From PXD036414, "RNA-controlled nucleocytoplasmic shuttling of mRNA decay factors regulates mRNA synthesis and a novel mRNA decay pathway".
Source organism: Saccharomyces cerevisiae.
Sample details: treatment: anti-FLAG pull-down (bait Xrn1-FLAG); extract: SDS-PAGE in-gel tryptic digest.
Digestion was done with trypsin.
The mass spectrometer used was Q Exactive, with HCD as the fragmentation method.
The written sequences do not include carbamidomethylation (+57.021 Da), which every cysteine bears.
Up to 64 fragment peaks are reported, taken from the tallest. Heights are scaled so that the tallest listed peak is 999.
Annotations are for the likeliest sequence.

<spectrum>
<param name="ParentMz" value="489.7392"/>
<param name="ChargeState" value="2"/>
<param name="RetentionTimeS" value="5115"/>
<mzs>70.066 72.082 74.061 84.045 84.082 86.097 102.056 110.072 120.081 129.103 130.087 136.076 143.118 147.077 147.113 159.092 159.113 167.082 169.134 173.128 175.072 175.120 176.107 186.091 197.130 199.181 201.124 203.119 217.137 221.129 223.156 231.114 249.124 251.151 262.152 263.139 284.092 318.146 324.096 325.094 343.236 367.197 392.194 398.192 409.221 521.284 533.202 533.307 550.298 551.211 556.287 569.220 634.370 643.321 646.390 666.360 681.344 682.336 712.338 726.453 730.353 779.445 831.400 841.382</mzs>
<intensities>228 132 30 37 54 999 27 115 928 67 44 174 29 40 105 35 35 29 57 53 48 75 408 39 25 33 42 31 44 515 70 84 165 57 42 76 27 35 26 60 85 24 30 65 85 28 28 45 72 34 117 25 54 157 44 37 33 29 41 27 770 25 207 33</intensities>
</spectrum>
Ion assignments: y1 at 175.120; y2 at 262.152; y3 at 409.221; y4 at 556.287; y5 at 643.321; y6 at 730.353; y7 at 831.400; b2 at 249.124; y3-NH3 at 392.194; y6-H2O at 712.338; b2-H2O at 231.114; b3-H2O at 318.146; a2 at 221.129; int SS-CO at 147.077; int SS at 175.072; imm(T) at 74.061; imm(F) at 120.081
ID: FTSSFFSR [99%]
Modified residues: none; Theoretical neutral mass: 977.4607 Da; Error: +3.2 ppm; Cleavages seen: 7 of 7; Protein: Meiotic sister-chromatid recombination protein 3 (MSC3, Q05812); Location: 411-418; Neutral mass: 977.464 Da; Stretches of unproven order: none